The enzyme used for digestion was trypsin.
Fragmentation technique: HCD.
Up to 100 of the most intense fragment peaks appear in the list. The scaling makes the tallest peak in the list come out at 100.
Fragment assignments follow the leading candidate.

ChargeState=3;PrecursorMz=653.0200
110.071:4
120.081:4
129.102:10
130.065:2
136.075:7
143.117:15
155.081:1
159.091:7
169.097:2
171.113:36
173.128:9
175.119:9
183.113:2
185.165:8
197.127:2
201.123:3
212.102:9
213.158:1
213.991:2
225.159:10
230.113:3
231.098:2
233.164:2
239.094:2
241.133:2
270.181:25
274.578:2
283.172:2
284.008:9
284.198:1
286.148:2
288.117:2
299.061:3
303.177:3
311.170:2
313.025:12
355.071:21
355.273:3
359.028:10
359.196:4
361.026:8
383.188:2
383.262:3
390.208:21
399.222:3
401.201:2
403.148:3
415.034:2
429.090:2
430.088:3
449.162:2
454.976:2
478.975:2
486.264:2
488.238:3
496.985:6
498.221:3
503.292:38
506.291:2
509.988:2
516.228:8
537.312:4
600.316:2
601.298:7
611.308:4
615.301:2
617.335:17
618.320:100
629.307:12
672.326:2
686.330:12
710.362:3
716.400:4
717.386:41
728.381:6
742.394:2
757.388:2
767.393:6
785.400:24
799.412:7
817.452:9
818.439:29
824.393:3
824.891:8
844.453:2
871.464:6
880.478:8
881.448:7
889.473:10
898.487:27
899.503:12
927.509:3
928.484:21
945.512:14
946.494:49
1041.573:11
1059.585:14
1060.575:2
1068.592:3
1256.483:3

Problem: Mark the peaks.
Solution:
* 175.119 = y1 +R
* 303.177 = y2 +Q
* 390.208 = y3 +S
* 503.292 = y4 +L
* 618.320 = y5 +N(+0.98)
* 717.386 = y6 +V
* 359.196 = y6²⁺
* 818.439 = y7 +T
* 889.473 = y8 +A
* 946.494 = y9 +G
* 1059.585 = y10 +L
* 844.453 = y16²⁺
* 171.113 = b2 +VA
* 270.181 = b3 +V
* 383.262 = b4 +I
* 728.381 = b7 +DTE
* 785.400 = b8 +G
* 898.487 = b9 +L
* 1068.592 = b11 +LG
* 286.148 = y2-NH3
* 486.264 = y4-NH3
* 601.298 = y5-NH3
* 871.464 = y8-H2O
* 928.484 = y9-H2O
* 1041.573 = y10-H2O
* 767.393 = b8-H2O
* 880.478 = b9-H2O
* 143.117 = a2
* 173.128 = TV-CO internal
* 183.113 = TV-H2O internal
* 185.165 = VI-CO internal
* 201.123 = TV internal
* 212.102 = GAT-H2O internal
* 213.158 = VI internal
* 230.113 = GAT internal
* 231.098 = TE internal
* 284.198 = AVI internal
* 288.117 = TEG internal
* 399.222 = AVID internal
* 401.201 = TEGL internal
* 403.148 = DTEG internal

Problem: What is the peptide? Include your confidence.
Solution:
- VAVIDTEGLLGATVN(+0.98)LSQR - highly likely, 90%